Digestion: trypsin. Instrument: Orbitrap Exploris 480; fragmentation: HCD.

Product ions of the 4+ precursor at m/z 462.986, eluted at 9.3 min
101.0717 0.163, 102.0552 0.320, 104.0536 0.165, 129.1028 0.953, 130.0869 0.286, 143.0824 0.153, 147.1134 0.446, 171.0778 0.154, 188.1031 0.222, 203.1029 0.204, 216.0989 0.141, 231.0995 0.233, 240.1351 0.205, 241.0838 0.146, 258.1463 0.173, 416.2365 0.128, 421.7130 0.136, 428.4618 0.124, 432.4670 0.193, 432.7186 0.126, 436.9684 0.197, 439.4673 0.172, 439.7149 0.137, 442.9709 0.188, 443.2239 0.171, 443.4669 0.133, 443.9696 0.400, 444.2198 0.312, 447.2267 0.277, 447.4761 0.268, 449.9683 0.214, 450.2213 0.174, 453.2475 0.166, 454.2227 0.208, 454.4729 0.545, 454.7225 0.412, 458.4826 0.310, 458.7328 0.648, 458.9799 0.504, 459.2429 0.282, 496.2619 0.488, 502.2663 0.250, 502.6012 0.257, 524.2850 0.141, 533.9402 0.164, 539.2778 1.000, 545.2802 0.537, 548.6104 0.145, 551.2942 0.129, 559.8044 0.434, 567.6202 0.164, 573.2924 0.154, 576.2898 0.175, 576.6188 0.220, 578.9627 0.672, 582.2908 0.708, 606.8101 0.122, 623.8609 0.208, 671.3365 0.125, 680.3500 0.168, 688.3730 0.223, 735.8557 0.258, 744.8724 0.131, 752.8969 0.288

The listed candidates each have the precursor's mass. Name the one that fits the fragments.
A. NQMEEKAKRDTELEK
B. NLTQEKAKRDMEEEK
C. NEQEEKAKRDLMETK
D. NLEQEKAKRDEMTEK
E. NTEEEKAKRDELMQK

Answer: E
Series b and y, matched ions: 2 for A, 3 for B, 3 for C, 4 for D and 10 for E.

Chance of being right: 0.99
Annotation: 129.1028 y1-H2O, 578.9627 y14+++, 458.7328 parent-NH3++++, 545.2802 y13+++, 458.9799 parent-NH3++++ isotope, 147.1134 y1, 559.8044 y9++, 102.0552 imm(E), 458.4826 parent-H2O++++, 752.8969 y12++, 130.0869 y1-NH3, 502.6012 y12+++ isotope, 502.2663 y12+++, 688.3730 y11++, 188.1031 a2, 258.1463 y2-NH3, 104.0536 imm(M), 101.0717 imm(Q), 524.2850 y8++, 216.0989 b2, 551.2942 y9-NH3++, 416.2365 y10+++